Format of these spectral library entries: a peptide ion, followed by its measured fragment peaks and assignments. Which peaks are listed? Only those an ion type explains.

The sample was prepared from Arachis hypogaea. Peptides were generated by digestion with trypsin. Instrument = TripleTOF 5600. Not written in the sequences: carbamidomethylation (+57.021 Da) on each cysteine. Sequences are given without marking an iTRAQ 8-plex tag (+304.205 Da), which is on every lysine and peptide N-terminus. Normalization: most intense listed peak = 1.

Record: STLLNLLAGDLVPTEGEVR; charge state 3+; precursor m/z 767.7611
1171.616 : 0.165 [y11]
946.601 : 0.425 [b6]
886.467 : 0.154 [y8]
833.496 : 0.606 [b5]
787.409 : 1.000 [y7]
770.370 : 0.104 [y7-17]
719.471 : 0.231 [b4]
690.336 : 0.138 [y6]
606.377 : 0.439 [b3]
589.296 : 0.089 [y5]
514.214 : 0.096 [int PTEGE]
493.292 : 0.150 [b2]
460.250 : 0.126 [y4]
394.199 : 0.093 [y7^2]
274.183 : 0.173 [y2]
Conf.: 0.99